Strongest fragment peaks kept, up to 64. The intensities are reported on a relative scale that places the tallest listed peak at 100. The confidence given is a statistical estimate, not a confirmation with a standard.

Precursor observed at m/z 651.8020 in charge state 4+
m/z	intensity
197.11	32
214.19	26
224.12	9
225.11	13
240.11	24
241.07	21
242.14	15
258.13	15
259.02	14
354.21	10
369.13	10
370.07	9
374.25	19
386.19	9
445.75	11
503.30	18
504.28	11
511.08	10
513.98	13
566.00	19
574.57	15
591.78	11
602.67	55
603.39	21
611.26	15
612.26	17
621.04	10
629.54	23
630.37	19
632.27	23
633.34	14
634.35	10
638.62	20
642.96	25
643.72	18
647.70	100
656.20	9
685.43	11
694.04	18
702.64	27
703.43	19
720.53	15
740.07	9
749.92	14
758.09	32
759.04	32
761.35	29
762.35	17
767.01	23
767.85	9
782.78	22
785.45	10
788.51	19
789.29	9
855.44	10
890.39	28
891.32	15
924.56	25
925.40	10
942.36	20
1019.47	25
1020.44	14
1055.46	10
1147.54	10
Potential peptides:
1. QLEEEKN[+0.9840]SLQEQQEEEEEARK, 95%
Modifications: deamidation on N7
Mass error: -1.8 ppm
Matched intensity: 37%
Stretches of unproven order: Q1-K6, N7-L9, Q10-Q12, A19-K21
Peak annotations: 214.19 -> a2 | 224.12 -> b2-H2O | 225.11 -> b2-NH3 | 374.25 -> y3 | 445.75 -> y7^2 | 503.30 -> y4 | 591.78 -> b10-H2O^2 | 611.26 -> b5-H2O | 612.26 -> b5-NH3 | 632.27 -> y5 | 702.64 -> y17^3 or y11^2 | 758.09 -> y12-H2O^2 | 761.35 -> y6 | 762.35 -> y6 13C | 767.01 -> y12^2 | 890.39 -> y7 | 891.32 -> y7 13C | 924.56 -> y15^2 | 942.36 -> b8-NH3 | 1019.47 -> y8 | 1020.44 -> y8 13C | 1055.46 -> b9-NH3 | 1147.54 -> y9

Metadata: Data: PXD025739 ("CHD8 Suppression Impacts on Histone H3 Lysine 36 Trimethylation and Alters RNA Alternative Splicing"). The biological material was derived from Homo sapiens. Protein cleavage by trypsin. Fragment spectra were generated by HCD and measured on Orbitrap Fusion. Fragments were measured at unit resolution, so match them within 0.5 m/z.